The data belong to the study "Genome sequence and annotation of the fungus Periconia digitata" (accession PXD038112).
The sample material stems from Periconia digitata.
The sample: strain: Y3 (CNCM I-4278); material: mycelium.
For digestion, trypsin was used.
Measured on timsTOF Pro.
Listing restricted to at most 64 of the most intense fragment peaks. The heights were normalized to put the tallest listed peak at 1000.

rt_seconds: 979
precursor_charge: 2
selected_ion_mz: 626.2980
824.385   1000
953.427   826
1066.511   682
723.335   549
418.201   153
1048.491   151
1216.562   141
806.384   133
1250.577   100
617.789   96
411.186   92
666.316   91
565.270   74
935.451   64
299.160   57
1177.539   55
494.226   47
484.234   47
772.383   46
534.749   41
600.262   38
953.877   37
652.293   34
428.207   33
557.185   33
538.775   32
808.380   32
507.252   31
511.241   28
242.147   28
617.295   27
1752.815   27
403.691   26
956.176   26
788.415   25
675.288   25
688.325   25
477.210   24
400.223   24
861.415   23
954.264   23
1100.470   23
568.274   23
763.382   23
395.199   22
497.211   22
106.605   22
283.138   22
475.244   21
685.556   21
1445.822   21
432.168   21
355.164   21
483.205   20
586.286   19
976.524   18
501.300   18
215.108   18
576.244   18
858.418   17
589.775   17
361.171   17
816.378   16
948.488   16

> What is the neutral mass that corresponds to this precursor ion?
1250.581 Da. Working: subtract the proton mass 1.00728 from the m/z, then multiply by 2.

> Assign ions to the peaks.
824.385 y8
953.427 y9
1066.511 y10
723.335 y7
418.201 y4
1048.491 y10-H2O
617.789 parent-NH3²⁺
411.186 b4-NH3
666.316 y6
565.270 y5
1177.539 y11-NH3
428.207 b4
242.147 int(QL)
617.295 parent-H2O²⁺
403.691 y8-H2O²⁺
568.274 b6-H2O
816.378 b8-H2O

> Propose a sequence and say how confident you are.
1. GQLETGTFGEGR: 0.99